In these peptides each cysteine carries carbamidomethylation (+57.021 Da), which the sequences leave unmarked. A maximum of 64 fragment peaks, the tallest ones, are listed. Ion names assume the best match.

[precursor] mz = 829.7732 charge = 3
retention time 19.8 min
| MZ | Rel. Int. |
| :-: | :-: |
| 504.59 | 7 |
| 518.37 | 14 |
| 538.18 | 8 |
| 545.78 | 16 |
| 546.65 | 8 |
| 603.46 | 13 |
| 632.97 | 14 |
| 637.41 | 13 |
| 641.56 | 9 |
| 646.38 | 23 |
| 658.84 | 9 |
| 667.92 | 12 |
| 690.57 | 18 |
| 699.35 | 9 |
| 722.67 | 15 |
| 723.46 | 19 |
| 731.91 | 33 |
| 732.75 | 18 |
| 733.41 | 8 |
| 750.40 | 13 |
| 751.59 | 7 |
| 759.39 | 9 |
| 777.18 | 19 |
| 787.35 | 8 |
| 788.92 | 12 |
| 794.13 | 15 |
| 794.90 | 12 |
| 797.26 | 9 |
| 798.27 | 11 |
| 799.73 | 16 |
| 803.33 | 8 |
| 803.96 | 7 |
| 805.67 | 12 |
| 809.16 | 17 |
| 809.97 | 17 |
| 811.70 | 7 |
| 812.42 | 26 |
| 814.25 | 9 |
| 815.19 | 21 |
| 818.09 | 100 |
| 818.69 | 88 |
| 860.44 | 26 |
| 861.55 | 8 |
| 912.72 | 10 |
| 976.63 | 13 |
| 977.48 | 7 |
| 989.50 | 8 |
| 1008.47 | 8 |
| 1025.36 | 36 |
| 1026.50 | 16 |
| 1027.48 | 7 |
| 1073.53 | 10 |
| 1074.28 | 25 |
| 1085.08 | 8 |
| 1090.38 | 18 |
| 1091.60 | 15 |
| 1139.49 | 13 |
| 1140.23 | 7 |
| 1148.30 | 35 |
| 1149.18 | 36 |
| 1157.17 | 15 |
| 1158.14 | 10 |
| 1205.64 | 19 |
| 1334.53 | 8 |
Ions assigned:
518.37  y4
538.18  b5
545.78  y9^2
603.46  y10^2
632.97  b11-H2O^2
637.41  b6
646.38  y5
667.92  y11^2
699.35  b12^2
731.91  y12^2
733.41  b7-NH3
750.40  b7
751.59  b7 13C
759.39  y6
787.35  y20^3
814.25  b14^2
860.44  y7
861.55  y7 13C
976.63  b17-H2O^2
989.50  y8
1008.47  b9-NH3
1025.36  b9 or y17^2
1073.53  y18^2 or y9-NH3
1090.38  y9
1148.30  b20-H2O^2
1157.17  b20^2
1205.64  y10
1334.53  y11
Best hit: QGRPVVICDKEDTETIKNTKR
Certainty: confident, 99%
Explained intensity: 39%
Bond coverage: 14 of 20
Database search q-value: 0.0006
Protein: Glutamine--fructose-6-phosphate aminotransferase [isomerizing] 1 (GFPT1, Q06210)
Location: 631-651
Order taken from the database: G2-V5, C8-D9, N18-K20

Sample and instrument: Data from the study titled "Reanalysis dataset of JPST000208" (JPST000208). Organism(s): Homo sapiens. Conditions of this sample: material: cultured cells; health: colorectal cancer; mixed cell lines: SW480 (non-metastatic) and SW620 (metastatic). Cleavage enzyme: trypsin. Spectra from LTQ Orbitrap Velos. Fragment m/z values are accurate only to about 0.5.